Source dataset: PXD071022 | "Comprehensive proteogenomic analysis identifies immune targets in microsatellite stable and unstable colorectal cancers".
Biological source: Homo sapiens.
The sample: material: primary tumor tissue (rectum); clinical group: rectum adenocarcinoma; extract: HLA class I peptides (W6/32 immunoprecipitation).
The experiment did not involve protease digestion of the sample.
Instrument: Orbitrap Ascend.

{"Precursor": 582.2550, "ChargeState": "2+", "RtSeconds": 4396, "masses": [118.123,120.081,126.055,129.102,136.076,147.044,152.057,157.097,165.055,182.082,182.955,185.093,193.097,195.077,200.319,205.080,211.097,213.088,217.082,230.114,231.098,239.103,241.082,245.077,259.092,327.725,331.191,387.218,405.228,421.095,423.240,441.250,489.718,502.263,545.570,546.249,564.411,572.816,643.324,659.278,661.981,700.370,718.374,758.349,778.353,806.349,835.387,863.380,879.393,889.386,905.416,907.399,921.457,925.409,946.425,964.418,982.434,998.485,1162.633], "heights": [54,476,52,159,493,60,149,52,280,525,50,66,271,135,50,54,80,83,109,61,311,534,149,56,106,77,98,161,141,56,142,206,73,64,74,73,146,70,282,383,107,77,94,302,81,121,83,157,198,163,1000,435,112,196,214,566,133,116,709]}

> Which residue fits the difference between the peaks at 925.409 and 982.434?
A residue mass of 57.021, that of glycine (G), matches the observed gap of 57.025.

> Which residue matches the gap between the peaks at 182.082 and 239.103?
Subtraction gives 57.021, which matches the residue mass of glycine (G) (57.021).

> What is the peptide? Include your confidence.
EEFDRFTGY (confidence 99%)

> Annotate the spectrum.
[(120.081, "imm(F)"), (136.076, "imm(Y)"), (182.082, "y1"), (231.098, "a2"), (239.103, "y2"), (241.082, "b2-H2O"), (259.092, "b2"), (387.218, "int(RFT-H2O)"), (405.228, "int(RFT)"), (643.324, "y5"), (659.278, "b5-H2O"), (758.349, "y6"), (806.349, "b6-H2O"), (905.416, "y7"), (907.399, "b7-H2O"), (925.409, "b7"), (964.418, "b8-H2O"), (982.434, "b8")]

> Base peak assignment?
The peak at m/z 905.416 comes from y7, that is, the last 7 residues (FDRFTGY), charge 1+.

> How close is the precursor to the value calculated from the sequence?
From the calculated m/z, 582.2538, an error of +2.0 ppm follows.